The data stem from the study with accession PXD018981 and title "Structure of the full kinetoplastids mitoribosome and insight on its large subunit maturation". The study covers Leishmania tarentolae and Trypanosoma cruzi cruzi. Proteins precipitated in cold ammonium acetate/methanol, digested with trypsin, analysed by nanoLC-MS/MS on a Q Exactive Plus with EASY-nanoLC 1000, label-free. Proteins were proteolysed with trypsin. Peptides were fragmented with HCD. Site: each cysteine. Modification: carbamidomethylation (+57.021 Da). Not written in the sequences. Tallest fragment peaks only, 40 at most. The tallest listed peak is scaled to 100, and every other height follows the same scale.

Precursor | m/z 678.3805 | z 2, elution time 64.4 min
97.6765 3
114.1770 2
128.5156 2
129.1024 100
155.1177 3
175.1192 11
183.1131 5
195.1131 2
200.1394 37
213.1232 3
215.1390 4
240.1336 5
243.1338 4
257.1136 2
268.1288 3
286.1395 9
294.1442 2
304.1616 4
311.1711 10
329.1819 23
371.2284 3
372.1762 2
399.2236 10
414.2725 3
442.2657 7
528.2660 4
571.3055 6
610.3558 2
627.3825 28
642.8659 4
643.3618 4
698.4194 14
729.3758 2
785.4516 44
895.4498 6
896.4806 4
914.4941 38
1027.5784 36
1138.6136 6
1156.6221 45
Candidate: AKELESAPLIER
Estimated probability: 99%
Mods: none
Share of listed intensity explained: 69%
Bonds covered: 9 of 11
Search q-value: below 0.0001
Protein's organism: Leishmania tarentolae
Order not shown by the fragments: P8-I10
Assigned peaks:
97.6765 3 unknown
114.1770 2 unknown
128.5156 2 unknown
129.1024 100 unknown
155.1177 3 unknown
175.1192 11 y1
183.1131 5 b2-NH3
195.1131 2 unknown
200.1394 37 b2
213.1232 3 unknown
215.1390 4 internal EL-CO
240.1336 5 unknown
243.1338 4 internal EL
257.1136 2 unknown
268.1288 3 unknown
286.1395 9 unknown
294.1442 2 unknown
304.1616 4 y2
311.1711 10 b3-H2O
329.1819 23 b3
371.2284 3 internal KEL
372.1762 2 internal ELE
399.2236 10 unknown
414.2725 3 a4
442.2657 7 b4
528.2660 4 unknown
571.3055 6 b5
610.3558 2 y5-NH3
627.3825 28 y5
642.8659 4 y11(2+)
643.3618 4 y11(2+) 13C
698.4194 14 y6
729.3758 2 b7
785.4516 44 y7
895.4498 6 unknown
896.4806 4 y8-H2O
914.4941 38 y8
1027.5784 36 y9
1138.6136 6 y10-H2O
1156.6221 45 y10